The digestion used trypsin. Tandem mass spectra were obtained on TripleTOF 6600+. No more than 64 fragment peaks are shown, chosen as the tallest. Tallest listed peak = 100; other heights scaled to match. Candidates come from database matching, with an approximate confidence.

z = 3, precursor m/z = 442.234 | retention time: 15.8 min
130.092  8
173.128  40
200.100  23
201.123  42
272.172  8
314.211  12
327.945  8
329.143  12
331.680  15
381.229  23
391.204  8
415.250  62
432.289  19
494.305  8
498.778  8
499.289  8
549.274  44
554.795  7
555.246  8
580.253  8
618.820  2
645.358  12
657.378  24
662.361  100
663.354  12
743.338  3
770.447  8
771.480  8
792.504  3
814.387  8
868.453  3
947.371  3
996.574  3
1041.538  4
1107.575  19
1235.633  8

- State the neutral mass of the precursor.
  Taking the proton mass 1.00728 off the m/z and then multiplying by 3 gives 1323.680 Da.

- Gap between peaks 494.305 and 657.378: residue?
  Here the gap is 163.073, a match for tyrosine (Y) with its residue mass of 163.063.

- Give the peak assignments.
    200.100 b2
  329.143 b3
  381.229 y3
  494.305 y4
  498.778 y8++
  554.795 y9-NH3++
  555.246 b5
  618.820 y10-NH3++
  657.378 y5
  770.447 y6
  1041.538 b9
  1107.575 y9-H2O
  1235.633 y10-H2O

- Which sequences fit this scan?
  {"AQEPEIYLPHK": "almost certain"}

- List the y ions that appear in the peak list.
  y3, y4, y5, y6 and y8.